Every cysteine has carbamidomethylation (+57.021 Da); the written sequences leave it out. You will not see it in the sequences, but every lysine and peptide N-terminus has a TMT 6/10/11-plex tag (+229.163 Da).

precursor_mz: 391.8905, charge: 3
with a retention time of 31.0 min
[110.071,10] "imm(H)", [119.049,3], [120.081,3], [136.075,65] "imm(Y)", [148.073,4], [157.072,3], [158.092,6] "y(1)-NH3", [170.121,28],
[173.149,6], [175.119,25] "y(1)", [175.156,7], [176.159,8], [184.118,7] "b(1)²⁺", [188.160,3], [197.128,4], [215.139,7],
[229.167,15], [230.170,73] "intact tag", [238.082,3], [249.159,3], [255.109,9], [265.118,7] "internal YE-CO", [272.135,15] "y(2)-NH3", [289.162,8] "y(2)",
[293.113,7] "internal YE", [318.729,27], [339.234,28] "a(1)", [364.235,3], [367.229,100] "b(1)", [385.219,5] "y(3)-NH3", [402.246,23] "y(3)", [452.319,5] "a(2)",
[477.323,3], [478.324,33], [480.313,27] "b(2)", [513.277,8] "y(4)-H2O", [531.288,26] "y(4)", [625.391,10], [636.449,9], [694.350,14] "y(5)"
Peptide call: HLYELNR (99%)
Molecular formula: C50[13C]4H85N14[15N]O14
Theoretical neutral mass: 1172.6505 Da
Mass error: -0.7 ppm
Matched intensity: 70%
Bonds covered: 6 of 6

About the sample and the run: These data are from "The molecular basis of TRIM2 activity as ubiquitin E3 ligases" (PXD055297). The study covers Homo sapiens and Mus musculus. Sample conditions: method: TMT isobaric labelling, high pH reversed-phase fractionation, nanoLC-MS/MS DDA; fraction: fraction 10. Peptides were generated by digestion with trypsin. Peptide fragmentation: HCD.